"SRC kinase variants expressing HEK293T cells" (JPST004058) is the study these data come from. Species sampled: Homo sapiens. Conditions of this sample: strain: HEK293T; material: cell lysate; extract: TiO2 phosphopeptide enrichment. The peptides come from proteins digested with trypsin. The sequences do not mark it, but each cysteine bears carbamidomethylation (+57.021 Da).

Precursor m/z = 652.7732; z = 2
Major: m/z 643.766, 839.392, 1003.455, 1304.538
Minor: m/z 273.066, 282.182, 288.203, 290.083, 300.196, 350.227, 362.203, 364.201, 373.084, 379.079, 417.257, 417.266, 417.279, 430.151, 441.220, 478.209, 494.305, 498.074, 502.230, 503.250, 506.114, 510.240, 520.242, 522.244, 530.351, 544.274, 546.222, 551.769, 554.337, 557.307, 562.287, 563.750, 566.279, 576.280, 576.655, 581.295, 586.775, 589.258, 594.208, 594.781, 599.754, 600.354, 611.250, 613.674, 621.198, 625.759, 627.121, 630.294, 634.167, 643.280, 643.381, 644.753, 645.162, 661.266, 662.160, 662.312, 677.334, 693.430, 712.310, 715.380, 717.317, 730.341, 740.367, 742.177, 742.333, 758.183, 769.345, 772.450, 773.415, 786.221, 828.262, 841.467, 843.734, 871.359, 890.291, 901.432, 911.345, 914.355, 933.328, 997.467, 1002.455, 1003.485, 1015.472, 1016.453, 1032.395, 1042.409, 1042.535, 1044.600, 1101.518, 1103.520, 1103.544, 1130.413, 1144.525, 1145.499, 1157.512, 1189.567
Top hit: CEY(+79.97)ENLQLR - 90%
Precursor mass error: +3.9 ppm; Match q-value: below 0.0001; Protein: Zinc finger protein 107 (ZNF107, Q9UII5); Protein positions: 37-45; Organism: Homo sapiens; Measured neutral mass: 1303.532 Da
Fragment assignments: {"parent-H2O(2+)": 643.766, "y7": 1015.472, "y6": 772.450, "b2": 290.083, "b4": 662.160, "a4": 634.167, "b5-H2O": 758.183, "y8-H2O(2+)": 563.750, "y2": 288.203, "y7-H2O": 997.467, "y5": 643.381, "b8": 1130.413, "y8": 1144.525}